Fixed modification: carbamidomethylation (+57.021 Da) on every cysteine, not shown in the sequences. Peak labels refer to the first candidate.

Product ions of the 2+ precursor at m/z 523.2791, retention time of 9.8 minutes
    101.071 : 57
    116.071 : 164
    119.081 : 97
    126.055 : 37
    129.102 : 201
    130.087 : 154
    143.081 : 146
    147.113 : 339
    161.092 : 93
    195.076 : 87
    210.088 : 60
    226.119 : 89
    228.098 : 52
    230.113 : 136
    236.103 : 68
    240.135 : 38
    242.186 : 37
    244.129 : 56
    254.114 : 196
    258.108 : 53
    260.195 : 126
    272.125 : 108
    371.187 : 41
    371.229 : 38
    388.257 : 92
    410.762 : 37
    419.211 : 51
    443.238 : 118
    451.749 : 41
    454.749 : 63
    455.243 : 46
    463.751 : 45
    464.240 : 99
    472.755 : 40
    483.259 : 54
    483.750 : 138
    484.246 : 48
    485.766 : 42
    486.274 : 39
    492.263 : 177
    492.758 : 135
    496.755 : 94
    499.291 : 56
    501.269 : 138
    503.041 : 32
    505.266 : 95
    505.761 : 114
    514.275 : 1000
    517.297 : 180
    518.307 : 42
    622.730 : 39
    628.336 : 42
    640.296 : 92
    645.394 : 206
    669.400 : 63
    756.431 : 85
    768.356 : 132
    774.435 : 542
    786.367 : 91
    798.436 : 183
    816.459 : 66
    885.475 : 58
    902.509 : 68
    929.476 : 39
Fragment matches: 147.113 is y1, 260.195 is y2, 388.257 is y3, 517.297 is y4, 645.394 is y5, 774.435 is y6, 902.509 is y7, 451.749 is y7^2, 272.125 is b2, 786.367 is b6, 129.102 is y1-18, 130.087 is y1-17, 242.186 is y2-18, 371.229 is y3-17, 499.291 is y4-18, 756.431 is y6-18, 885.475 is y7-17, 443.238 is y7-17^2, 254.114 is b2-18, 640.296 is b5-18, 768.356 is b6-18, 116.071 is a1, 244.129 is a2, 514.275 is parent-18^2, 230.113 is int(QE-28), 258.108 is int(QE), 101.071 is Q immonium
Sequence: (+42.01)-TQEKEQIK, 99%
Calculated mass: 1044.5451 Da
Precursor error: -1.4 ppm
Source protein: Keratin, type II cytoskeletal 8 (KRT8, P05787)

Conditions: Organism of origin: Homo sapiens. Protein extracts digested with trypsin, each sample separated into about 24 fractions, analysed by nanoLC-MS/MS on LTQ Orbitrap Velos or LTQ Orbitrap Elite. Peptides were produced with trypsin as the protease. Fragmented by HCD.